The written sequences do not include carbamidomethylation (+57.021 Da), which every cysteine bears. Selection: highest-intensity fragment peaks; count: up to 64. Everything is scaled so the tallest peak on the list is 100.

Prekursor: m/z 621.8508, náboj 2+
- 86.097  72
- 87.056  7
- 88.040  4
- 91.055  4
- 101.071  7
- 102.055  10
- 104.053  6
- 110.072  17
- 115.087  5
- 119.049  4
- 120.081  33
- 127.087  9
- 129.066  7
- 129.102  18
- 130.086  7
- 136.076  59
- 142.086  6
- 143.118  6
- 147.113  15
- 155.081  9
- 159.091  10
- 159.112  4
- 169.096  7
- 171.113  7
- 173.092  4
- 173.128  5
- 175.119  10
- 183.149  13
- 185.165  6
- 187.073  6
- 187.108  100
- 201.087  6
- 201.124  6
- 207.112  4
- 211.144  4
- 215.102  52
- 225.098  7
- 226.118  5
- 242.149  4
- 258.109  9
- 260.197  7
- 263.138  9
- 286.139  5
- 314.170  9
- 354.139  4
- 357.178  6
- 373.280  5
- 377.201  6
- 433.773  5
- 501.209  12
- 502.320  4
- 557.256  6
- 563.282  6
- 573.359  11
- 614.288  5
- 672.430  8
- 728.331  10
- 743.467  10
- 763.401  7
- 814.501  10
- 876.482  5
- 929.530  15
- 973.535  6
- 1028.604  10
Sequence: DVVDAAVAELLK (0.99)
Modified residues: none
Theoretical neutral mass: 1241.6867 Da
Share of listed intensity explained: 56%
Bond coverage: 10 of 11
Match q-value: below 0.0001
Precursor neutral mass: 1241.687 Da
Annotation: 187.108 [a2], 86.097 [imm. L/I], 215.102 [b2], 129.102 [y1-18], 929.530 [y9], 147.113 [y1], 573.359 [y5], 102.055 [imm. E], 743.467 [y7], 814.501 [y8], 1028.604 [y10], 314.170 [b3], 258.109 [DAA internal], 672.430 [y6], 260.197 [y2], 130.086 [y1-17], 171.113 [AV internal], 357.178 [VDAA internal], 143.118 [AV-28 internal], 201.087 [AE internal], 187.073 [DA internal], 373.280 [y3], 286.139 [VDA internal], 88.040 [a1], 242.149 [AAV internal], 173.092 [AE-28 internal], 502.320 [y4]
Further peaks fit a co-eluting peptide: HSEFINYPISLWTEK [z=3] - 225.098 [b2], 354.139 [b3], 377.201 [y3], 501.209 [b4], 563.282 [y4], 728.331 [b6], 763.401 [y6], 876.482 [y7], 973.535 [y8]

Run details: The sample under study is from Phaeocystis antarctica. Tryptic digests of culture proteins; trap and C18 reverse-phase nano-LC (140 min gradient) on a Q Exactive Orbitrap, data-dependent top-10 MS2, label-free. Protein cleavage by trypsin. Measured on Q Exactive.